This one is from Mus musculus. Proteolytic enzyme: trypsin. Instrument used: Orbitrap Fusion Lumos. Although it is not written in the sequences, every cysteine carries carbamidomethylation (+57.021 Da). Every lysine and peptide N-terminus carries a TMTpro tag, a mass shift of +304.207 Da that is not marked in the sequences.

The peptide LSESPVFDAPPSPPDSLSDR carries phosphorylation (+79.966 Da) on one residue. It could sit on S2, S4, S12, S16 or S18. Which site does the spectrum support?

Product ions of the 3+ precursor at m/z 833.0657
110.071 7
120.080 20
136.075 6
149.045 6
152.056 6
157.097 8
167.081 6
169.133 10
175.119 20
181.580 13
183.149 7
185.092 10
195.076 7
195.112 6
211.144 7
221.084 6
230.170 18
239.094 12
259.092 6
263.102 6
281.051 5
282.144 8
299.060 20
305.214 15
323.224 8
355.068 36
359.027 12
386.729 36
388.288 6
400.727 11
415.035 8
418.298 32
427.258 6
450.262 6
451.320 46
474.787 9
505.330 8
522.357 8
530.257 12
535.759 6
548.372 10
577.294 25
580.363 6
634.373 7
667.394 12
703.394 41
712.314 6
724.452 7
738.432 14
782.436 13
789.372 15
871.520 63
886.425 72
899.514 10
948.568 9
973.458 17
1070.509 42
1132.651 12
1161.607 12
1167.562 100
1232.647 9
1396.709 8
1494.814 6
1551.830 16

The residue carrying it is S4: LSES(+79.97)PVFDAPPSPPDSLSDR. Ion evidence (b2 at 505.330 and b3 at 634.373) fits S4, not S2. What is seen for y9 at 973.458, y10 at 1070.509 and y11 at 1167.562 fits S4 and does not fit S12. Looking at y8 at 886.425, y10 at 1070.509 and y11 at 1167.562, the match is with S4, not with S16.

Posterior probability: 99%
Peak assignments:
1167.562	y11
886.425	y8
1070.509	y10
703.394	b4-H3PO4
418.298	b1
577.294	y5
120.080	immonium F
175.119	y1
973.458	y9
305.214	whole tag
789.372	y7
1161.607	b8-H3PO4
530.257	int. PVFDA
899.514	b6-H3PO4
185.092	int. PS
1232.647	b9-H3PO4
282.144	int. PPS
505.330	b2
157.097	int. PS-CO
634.373	b3
167.081	int. PS-H2O
263.102	int. FD
535.759	y10++
195.112	int. PP